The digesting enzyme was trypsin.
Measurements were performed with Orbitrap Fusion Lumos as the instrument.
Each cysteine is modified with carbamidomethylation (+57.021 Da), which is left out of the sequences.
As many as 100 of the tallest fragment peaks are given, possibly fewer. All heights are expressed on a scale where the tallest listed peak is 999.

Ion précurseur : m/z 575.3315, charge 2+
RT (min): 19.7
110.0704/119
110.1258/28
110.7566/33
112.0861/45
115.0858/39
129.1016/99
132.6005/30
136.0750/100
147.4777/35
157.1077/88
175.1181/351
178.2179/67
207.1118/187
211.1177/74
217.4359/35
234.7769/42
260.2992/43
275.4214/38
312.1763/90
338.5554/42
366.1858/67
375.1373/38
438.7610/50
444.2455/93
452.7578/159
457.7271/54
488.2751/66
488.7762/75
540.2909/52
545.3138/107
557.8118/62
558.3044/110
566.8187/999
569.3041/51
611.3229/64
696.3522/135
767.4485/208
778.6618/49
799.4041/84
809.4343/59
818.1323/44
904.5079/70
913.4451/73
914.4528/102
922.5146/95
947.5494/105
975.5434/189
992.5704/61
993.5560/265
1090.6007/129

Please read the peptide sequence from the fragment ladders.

With m/z 575.3315 and charge 2+, the precursor has a neutral mass of 1148.648 Da.

y series from the C-terminal end, starting value H2O + H+ (19.018):
y1 175.1181: +156.1003 = R
y? 696.3522: +521.2341 = residues not identified by this step
y? 809.4343: +113.0821 = L/I
y? 922.5146: +113.0803 = L/I
y? 993.5560: +71.0414 = A
Spacing between the final y ion and MH+: 156.10 = R

From the N-terminus, the b series, with one proton (1.007) as its origin:
b? 767.4485: +766.4412 = residues not identified by this step
b? 904.5079: +137.0594 = H
b? 975.5434: +71.0355 = A
MH+ minus water minus the last b ion: 156.10 = R

Between the cleavages of b 767.4485 and y 696.3522, by the precursor mass: 313.14 = residues not identified by this step

These singly charged ions give only part of the sequence: RALL<gap 313.14>HAR. Each L may be isoleucine.

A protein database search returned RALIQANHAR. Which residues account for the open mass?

QAN weighs 313.139, for the gap of 313.14.
Peptide mass: 1148.653 Da (calculated).

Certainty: 99%
Fragment matches: 566.8187 [p-NH3++]; 175.1181 [y1]; 993.5560 [y9]; 767.4485 [b7]; 975.5434 [b9]; 452.7578 [b8++]; 696.3522 [y6]; 110.0704 [imm H]; 947.5494 [a9]; 922.5146 [y8]; 444.2455 [b8-NH3++]; 157.1077 [y1-H2O]; 488.7762 [b9++ M+1]; 211.1177 [b2-NH3]; 904.5079 [b8]; 366.1858 [y3-NH3]; 488.2751 [b9++]; 809.4343 [y7]; 112.0861 [imm R-NH3]